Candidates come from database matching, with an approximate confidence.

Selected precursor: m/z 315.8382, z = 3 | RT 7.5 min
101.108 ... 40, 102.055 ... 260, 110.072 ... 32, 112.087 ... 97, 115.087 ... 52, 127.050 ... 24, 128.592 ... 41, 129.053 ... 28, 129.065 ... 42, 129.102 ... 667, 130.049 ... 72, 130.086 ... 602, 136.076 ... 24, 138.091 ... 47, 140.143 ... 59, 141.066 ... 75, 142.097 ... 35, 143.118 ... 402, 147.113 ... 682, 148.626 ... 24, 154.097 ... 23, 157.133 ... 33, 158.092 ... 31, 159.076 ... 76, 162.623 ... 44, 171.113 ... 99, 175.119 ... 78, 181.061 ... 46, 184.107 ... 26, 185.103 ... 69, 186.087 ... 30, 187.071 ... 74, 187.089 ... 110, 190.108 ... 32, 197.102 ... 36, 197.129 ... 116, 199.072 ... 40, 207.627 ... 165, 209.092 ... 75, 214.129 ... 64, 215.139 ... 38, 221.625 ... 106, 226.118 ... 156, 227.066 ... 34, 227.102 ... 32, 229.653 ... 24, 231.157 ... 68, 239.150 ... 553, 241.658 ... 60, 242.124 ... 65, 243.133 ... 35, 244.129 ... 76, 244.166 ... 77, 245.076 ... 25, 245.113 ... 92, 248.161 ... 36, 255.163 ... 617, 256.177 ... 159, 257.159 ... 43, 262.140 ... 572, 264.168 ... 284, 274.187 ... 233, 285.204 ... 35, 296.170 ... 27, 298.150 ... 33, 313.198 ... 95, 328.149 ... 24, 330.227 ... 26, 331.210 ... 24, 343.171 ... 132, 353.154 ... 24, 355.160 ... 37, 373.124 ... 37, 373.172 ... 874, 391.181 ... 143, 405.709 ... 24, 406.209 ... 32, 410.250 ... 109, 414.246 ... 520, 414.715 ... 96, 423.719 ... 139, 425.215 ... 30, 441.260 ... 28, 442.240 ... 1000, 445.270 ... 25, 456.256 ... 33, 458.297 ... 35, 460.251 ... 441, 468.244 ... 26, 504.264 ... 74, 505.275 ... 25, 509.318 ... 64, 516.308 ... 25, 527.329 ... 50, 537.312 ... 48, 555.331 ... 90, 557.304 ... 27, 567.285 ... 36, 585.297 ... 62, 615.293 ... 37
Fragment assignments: 147.113: y1, 262.140: y2, 391.181: y3, 504.264: y4, 423.719: y7++, 256.177: b2, 128.592: b2++, 313.198: b3, 442.240: b4, 221.625: b4++, 129.102: y1-H2O, 130.086: y1-NH3, 244.129: y2-H2O, 245.113: y2-NH3, 373.172: y3-H2O, 187.089: y3-H2O++, 615.293: y5-H2O, 414.715: y7-H2O++, 239.150: b2-NH3, 296.170: b3-NH3, 425.215: b4-NH3, 537.312: b5-H2O, 285.204: a3, 414.246: a4, 159.076: internal GE-CO, 187.071: internal GE, 214.129: internal RG, 215.139: internal EL-CO, 227.066: internal ED-H2O, 243.133: internal EL, 245.076: internal ED, 343.171: internal RGE, 456.256: internal RGEL, 101.108: imm(K), 102.055: imm(E), 112.087: imm(R-NH3)
Interpretation: VRGELEDK (99%)
Modified residues: none; Calculated monoisotopic mass: 944.4927 Da; Intensity explained: 61%; Bonds covered: 7 of 7; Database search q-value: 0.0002; Protein: Leucine-rich repeat-containing protein DDB_G0290503 isoform X1 (LOC106569441, A0ABM3CUI0); Measured neutral mass: 944.493 Da; Residues whose order the peaks leave open: none

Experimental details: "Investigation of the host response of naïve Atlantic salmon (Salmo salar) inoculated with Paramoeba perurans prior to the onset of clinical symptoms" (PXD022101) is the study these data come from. Source species: Salmo salar. Experimental condition: material: blood serum. The sample was digested using trypsin. Mass spectrometer: Q Exactive. Fragmentation method: HCD.